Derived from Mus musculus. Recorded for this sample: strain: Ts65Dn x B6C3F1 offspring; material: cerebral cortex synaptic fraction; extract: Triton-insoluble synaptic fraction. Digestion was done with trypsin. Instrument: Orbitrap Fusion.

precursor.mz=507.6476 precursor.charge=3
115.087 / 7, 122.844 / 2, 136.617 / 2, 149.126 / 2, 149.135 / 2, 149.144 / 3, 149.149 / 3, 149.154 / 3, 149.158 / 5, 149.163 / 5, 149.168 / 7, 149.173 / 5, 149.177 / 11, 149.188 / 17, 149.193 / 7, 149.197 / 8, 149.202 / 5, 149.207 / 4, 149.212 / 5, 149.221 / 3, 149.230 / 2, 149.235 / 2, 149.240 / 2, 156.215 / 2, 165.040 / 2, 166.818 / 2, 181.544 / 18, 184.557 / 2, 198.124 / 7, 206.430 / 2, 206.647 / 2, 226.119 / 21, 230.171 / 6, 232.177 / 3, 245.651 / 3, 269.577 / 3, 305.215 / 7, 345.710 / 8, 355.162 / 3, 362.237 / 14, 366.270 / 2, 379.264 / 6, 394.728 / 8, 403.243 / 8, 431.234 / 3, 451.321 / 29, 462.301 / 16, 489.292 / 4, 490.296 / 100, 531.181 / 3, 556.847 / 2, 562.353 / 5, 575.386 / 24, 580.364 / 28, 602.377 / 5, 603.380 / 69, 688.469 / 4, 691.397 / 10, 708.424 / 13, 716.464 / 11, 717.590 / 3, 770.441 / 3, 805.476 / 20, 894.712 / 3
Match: [+304.2071]-GQLLPQEK[+304.2071] (99%)
PTMs: a TMTpro tag on the N-terminus and a TMTpro tag on K8; Formula: C56[13C]14H119N13[15N]4O19; Mass error: -0.6 ppm; Intensity explained: 68%; Cleavages seen: 7 of 7; Taxon: Mus musculus; Measured neutral mass: 1519.921 Da; Stretches of unproven order: none
Interpreted peaks: internal-PQ-28 at 198.124; internal-PQ at 226.119; cleaved tag at 305.215; y3-18^2+ at 345.710; internal-PQE at 355.162; b1 at 362.237; y4-17^2+ at 394.728; y4^2+ at 403.243; y1 at 451.321; a2 at 462.301; b2 at 490.296; y2-18 at 562.353; a3 at 575.386; y2 at 580.364; b3 at 603.380; a4 at 688.469; y3-17 at 691.397; y3 at 708.424; b4 at 716.464; y4 at 805.476